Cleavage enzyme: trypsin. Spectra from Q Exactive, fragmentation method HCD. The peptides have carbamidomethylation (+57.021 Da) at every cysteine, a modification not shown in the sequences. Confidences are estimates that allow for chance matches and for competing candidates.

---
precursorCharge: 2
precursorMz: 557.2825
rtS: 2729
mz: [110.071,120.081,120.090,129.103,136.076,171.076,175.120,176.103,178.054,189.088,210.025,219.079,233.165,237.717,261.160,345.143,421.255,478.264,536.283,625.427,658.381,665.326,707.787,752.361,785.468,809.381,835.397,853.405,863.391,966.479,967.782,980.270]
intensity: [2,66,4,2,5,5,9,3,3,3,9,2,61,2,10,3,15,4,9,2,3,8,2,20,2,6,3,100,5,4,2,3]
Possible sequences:
1. FITSEDFVR (0.99)
Mods: none | Elemental formula: C51H76N12O16 | Monoisotopic mass: 1112.5502 Da | Precursor mass error: +0.2 ppm | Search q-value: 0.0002 | Residues whose order the peaks leave open: F7-V8
Identified fragments: immonium F = 120.081 | int. TS-18 = 171.076 | y1 = 175.120 | int. TS = 189.088 | a2 = 233.165 | b2 = 261.160 | y3 = 421.255 | y4 = 536.283 | y5 = 665.326 | y6 = 752.361 | y7-18 = 835.397 | y7 = 853.405 | y8 = 966.479